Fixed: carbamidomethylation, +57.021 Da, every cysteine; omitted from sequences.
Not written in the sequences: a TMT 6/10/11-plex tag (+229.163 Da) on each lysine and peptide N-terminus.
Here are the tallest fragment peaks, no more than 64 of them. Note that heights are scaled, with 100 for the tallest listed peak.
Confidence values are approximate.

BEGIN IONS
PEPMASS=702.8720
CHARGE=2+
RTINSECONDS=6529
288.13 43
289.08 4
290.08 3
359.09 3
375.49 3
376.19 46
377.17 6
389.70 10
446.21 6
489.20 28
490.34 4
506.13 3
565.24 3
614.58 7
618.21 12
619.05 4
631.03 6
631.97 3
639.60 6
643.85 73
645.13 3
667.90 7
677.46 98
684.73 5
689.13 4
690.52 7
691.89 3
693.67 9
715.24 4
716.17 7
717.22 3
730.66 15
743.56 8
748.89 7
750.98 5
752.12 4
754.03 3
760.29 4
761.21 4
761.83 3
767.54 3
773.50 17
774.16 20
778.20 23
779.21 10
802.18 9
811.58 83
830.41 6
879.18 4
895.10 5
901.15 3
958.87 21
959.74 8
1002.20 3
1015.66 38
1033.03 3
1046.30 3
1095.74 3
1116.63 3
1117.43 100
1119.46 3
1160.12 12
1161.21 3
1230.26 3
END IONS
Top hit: EFFTFTDLR
Est. probability: 95%
Mods: only the fixed ones | Monoisotopic mass: 1403.7288 Da | Mass error: +0.5 ppm | Matched intensity: 22% | Bond coverage: 2 of 8 | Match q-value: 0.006 | Protein: Netrin-G2 (Ntng2, Q8R4F1) | Position in protein: 245-253 | Protein's organism: Mus musculus | Order not shown by the fragments: F2-D7, L8-R9
What each peak is: 288.13 [y2] | 359.09 [b1] | 1117.43 [b7] | 489.20 [b2-NH3] | 693.67 [precursor-H2O²⁺] | 490.34 [b2-NH3 isotope]

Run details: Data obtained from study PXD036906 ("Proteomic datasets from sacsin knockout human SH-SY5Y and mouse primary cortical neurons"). The sample comes from Mus musculus. Cleaved with trypsin. The fragmentation method was CID. Fragment m/z values are accurate only to about 0.5.